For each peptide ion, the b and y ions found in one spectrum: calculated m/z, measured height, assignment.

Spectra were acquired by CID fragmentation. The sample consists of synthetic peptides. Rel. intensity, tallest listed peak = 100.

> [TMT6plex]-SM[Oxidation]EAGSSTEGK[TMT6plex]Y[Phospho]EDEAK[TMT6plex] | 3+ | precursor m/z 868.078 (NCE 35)
317.202=3% = b1+
376.276=13% = y1+
447.313=20% = y2+
464.238=2% = b2+
576.355=72% = y3+
593.280=8% = b3+
664.317=6% = b4+
691.382=14% = y4+
710.860=5% = y7++
721.339=4% = b5+
739.371=100% = y8++
770.390=12% = b11++
803.892=11% = y9++
808.371=20% = b6+
820.425=86% = y5+
854.416=8% = y10++
891.905=6% = b12++
895.403=3% = b7+
897.932=10% = y11++
941.448=13% = y12++
956.426=9% = b13++
969.959=11% = y13++
996.451=11% = b8+
1005.477=31% = y14++
1013.939=71% = b14++
1063.455=8% = y6+
1069.998=7% = y15++
1078.461=17% = b15++
1113.979=8% = b16++
1125.493=27% = b9+
1143.516=11% = y16++
1182.515=11% = b10+
1477.734=1% = y8+

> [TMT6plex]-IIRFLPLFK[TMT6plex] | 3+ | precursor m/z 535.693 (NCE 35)
188.642=2% = y1++
306.723=50% = b3++
343.254=10% = b1+
367.244=30% = y4++
376.276=36% = y1+
380.258=27% = b4++
423.786=5% = y5++
436.800=52% = b5++
456.338=10% = b2+
485.326=27% = b6++
523.344=87% = y2+
541.868=15% = b7++
575.371=4% = y7++
612.439=2% = b3+
615.402=20% = b8++
631.913=16% = y8++
636.428=28% = y3+
733.481=100% = y4+
759.508=3% = b4+
846.565=10% = y5+
872.592=12% = b5+
993.633=8% = y6+
1082.729=4% = b7+
1229.797=3% = b8+

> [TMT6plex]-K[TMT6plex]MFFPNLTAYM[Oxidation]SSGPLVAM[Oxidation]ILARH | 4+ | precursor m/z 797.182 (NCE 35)
312.178=4% = y2+
383.215=13% = y3+
414.231=9% = y7++
433.272=13% = b3++
463.766=4% = y8++
496.299=13% = y4+
506.806=22% = b4++
568.834=17% = y10++
597.345=13% = y11++
609.383=17% = y5+
612.354=26% = b6++
640.861=4% = y12++
655.010=9% = y18+++
668.896=30% = b7++
684.377=13% = y13++
718.469=9% = b2+
719.420=43% = b8++
725.375=13% = y20+++
754.939=100% = b9++
756.419=30% = y6+
757.895=13% = y14++
774.398=13% = y21+++
823.420=4% = y22+++
827.456=39% = y7+
836.470=61% = b10++
865.537=4% = b3+
909.988=30% = b11++
925.469=9% = y17++
926.524=22% = y8+
953.504=22% = b12++
982.011=9% = y18++
997.020=13% = b13++
1010.884=65% = b23+++
1012.605=13% = b4+
1025.531=65% = b14++
1039.032=9% = y19++
1039.608=13% = y9+
1087.558=17% = y20++
1130.599=17% = b16++
1136.661=13% = y10+
1180.133=9% = b17++
1193.682=9% = y11+
1280.714=4% = y12+
1289.170=4% = b19++
1367.746=9% = y13+
1437.833=4% = b8+

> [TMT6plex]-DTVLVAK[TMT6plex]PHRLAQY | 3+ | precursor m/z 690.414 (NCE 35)
310.140=2% = y2+
345.197=25% = b1+
446.245=11% = b2+
545.313=20% = b3+
593.384=100% = b7++
621.369=25% = y8++
641.910=9% = b8++
650.362=25% = y5+
656.888=31% = y9++
658.397=78% = b4+
706.422=13% = y10++
710.440=24% = b9++
757.466=31% = b5+
762.964=22% = y11++
787.421=7% = y6+
788.490=22% = b10++
812.498=15% = y12++
828.503=18% = b6+
845.032=9% = b11++
863.022=35% = y13++
880.551=22% = b12++
884.474=84% = y7+
944.580=7% = b13++
1185.761=4% = b7+
1241.732=4% = y8+
1312.769=5% = y9+
1411.837=4% = y10+

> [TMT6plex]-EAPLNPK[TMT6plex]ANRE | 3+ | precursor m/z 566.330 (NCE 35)
304.162=6% = y2+
359.213=31% = b1+
418.204=6% = y3+
423.753=2% = y5++
430.250=61% = b2+
472.280=43% = y6++
489.242=13% = y4+
527.303=24% = b3+
529.301=30% = y7++
604.874=59% = b7++
634.370=78% = y9++
640.387=67% = b4+
669.888=100% = y10++
697.414=41% = b9++
754.430=43% = b5+
851.482=4% = b6+
943.552=15% = y6+
1057.595=4% = y7+

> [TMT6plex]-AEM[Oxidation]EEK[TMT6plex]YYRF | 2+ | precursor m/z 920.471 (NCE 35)
301.207=12% = b1+
322.187=5% = y2+
430.250=35% = b2+
485.251=9% = y3+
503.290=3% = y5++
567.811=9% = y6++
577.285=5% = b3+
596.818=2% = b6++
632.332=6% = y7++
648.314=16% = y4+
678.349=6% = b7++
705.850=15% = y8++
706.328=32% = b4+
759.881=9% = b8++
770.371=6% = y9++
835.370=40% = b5+
837.932=100% = b9++
1005.572=89% = y5+
1134.615=58% = y6+
1192.628=8% = b6+
1263.657=15% = y7+
1355.692=5% = b7+
1410.693=15% = y8+
1518.755=5% = b8+
1539.735=7% = y9+

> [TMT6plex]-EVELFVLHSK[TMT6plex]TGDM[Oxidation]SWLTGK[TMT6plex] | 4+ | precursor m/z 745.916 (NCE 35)
376.276=9% = y1+
433.297=26% = y2+
458.281=2% = b2+
534.345=64% = y3+
547.664=5% = b10+++
566.648=2% = y11+++
581.347=5% = b11+++
587.324=7% = b3+
591.805=1% = y8++
595.659=2% = y12+++
598.847=13% = b8++
600.354=7% = b12+++
620.316=4% = y9++
638.696=39% = b13+++
641.345=11% = y13+++
642.363=11% = b9++
647.429=37% = y4+
679.040=10% = y14+++
687.708=19% = b14+++
700.408=13% = b4+
712.063=7% = y15+++
716.719=27% = b15+++
761.085=3% = y16+++
778.745=39% = b16+++
798.780=4% = y17+++
816.440=100% = b17+++
820.992=5% = b10++
833.508=8% = y5+
841.794=5% = y18+++
847.476=16% = b5+
849.468=16% = y11++
850.122=22% = b18+++
869.129=2% = b19+++
871.516=2% = b11++
874.817=3% = y19+++
892.984=24% = y12++
900.027=3% = b12++
920.540=8% = y6+
946.545=17% = b6+
957.540=8% = b13++
961.514=20% = y13++
1018.056=5% = y14++
1031.058=4% = b14++
1059.629=14% = b7+
1067.576=6% = y7+
1074.574=3% = b15++
1167.614=2% = b16++
1239.624=1% = y9+
1340.672=2% = y10+

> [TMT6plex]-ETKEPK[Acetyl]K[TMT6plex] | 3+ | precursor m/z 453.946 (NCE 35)
273.694=2% = y2++
322.221=100% = y3++
359.213=3% = b1+
376.276=25% = y1+
386.742=1% = y4++
407.729=2% = b5++
492.782=3% = b6++
546.381=5% = y2+
588.355=3% = b3+
643.434=12% = y3+
717.398=14% = b4+
814.451=2% = b5+

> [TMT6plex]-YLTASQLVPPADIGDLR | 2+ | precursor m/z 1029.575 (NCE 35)
288.203=2% = y2+
393.234=4% = b1+
506.318=5% = b2+
573.336=19% = y5+
607.365=6% = b3+
678.402=6% = b4+
688.362=2% = y6+
759.400=1% = y7+
765.434=6% = b5+
856.452=4% = y8+
893.493=16% = b6+
953.505=100% = y9+
1006.577=37% = b7+
1052.573=10% = y10+
1105.646=91% = b8+
1165.658=6% = y11+
1293.716=2% = y12+
1380.748=6% = y13+
1451.785=3% = y14+
1485.815=5% = b12+
1552.833=4% = y15+
1665.917=3% = y16+
1770.948=6% = b15+

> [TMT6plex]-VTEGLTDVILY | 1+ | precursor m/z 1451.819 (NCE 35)
559.329=7% = b3+
616.350=5% = b4+
729.434=10% = b5+
830.482=7% = b6+
945.509=79% = b7+
1044.578=74% = b8+
1157.661=100% = b9+
1270.746=74% = b10+

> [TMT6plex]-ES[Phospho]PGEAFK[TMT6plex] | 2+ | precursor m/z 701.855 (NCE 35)
359.213=9% = b1+
376.276=10% = y1+
522.752=3% = y7++
523.344=8% = y2+
526.211=19% = b2+
594.381=15% = y3+
623.264=6% = b3+
680.285=17% = b4+
723.424=5% = y4+
780.445=2% = y5+
809.328=10% = b5+
877.498=100% = y6+
880.365=5% = b6+
1027.433=6% = b7+
1044.496=2% = y7+

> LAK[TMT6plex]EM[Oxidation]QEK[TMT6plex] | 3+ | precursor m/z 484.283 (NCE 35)
185.128=4% = b2+
271.697=6% = b3++
317.192=16% = y3++
336.218=6% = b4++
376.276=64% = y1+
390.710=34% = y4++
409.736=30% = b5++
455.231=32% = y5++
473.765=20% = b6++
505.318=68% = y2+
538.286=18% = b7++
542.386=24% = b3+
633.377=100% = y3+
669.379=4% = y7++
671.429=32% = b4+
780.412=4% = y4+
818.464=6% = b5+

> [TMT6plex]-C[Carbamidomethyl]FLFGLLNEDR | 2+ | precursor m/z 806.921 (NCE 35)
290.146=17% = y2+
323.661=1% = y5++
390.201=54% = b1+
419.188=4% = y3+
482.248=3% = y8++
533.231=12% = y4+
537.269=61% = b2+
538.790=11% = y9++
612.325=5% = y10++
646.315=22% = y5+
650.353=100% = b3+
759.400=12% = y6+
797.422=16% = b4+
816.421=55% = y7+
854.443=64% = b5+
963.489=88% = y8+
967.527=88% = b6+
1076.573=55% = y9+
1080.611=55% = b7+
1194.654=20% = b8+
1223.642=70% = y10+
1323.697=42% = b9+
1438.724=89% = b10+

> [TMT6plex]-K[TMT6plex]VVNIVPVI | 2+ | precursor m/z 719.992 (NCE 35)
328.223=12% = y3+
427.292=1% = y4+
450.308=11% = b4++
506.850=31% = b5++
556.384=100% = b6++
604.910=4% = b7++
654.419=21% = y6+
785.565=1% = b3+
899.608=1% = b4+
1012.692=5% = b5+
1111.760=44% = b6+